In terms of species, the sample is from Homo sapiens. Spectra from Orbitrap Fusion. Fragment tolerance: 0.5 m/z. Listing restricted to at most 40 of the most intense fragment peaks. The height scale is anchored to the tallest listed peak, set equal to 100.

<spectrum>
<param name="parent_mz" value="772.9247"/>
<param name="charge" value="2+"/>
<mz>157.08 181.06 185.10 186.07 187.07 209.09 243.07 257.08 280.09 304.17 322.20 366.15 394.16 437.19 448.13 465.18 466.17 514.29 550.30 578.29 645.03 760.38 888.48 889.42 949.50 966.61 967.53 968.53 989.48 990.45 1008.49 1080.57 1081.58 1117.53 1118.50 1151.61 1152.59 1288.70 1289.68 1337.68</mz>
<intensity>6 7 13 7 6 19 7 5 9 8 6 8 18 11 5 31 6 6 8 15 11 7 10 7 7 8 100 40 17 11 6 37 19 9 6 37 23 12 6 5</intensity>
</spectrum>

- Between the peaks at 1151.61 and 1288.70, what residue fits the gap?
  Here the gap is 137.09, a match for histidine (H) with its residue mass of 137.06.

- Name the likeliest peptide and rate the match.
  1) NAAHALPTTLGALER(+10) (very strong)

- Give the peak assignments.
  185.10 -> y(1), 186.07 -> b(2), 257.08 -> b(3), 366.15 -> a(4), 394.16 -> b(4), 437.19 -> a(5), 448.13 -> b(5)-NH3, 465.18 -> b(5), 466.17 -> b(5) isotope, 550.30 -> a(6), 578.29 -> b(6), 645.03 -> y(12)++, 949.50 -> y(9)-H2O, 967.53 -> y(9), 968.53 -> y(9) isotope, 1080.57 -> y(10), 1081.58 -> y(10) isotope, 1151.61 -> y(11), 1152.59 -> y(11) isotope, 1288.70 -> y(12), 1289.68 -> y(12) isotope

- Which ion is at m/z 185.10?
  That's y(1) at m/z 185.10, in other words the last residue (R), charge 1+.

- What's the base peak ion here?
  The signal at m/z 967.53 corresponds to y(9), namely the last 9 residues (PTTLGALER), charge 1+.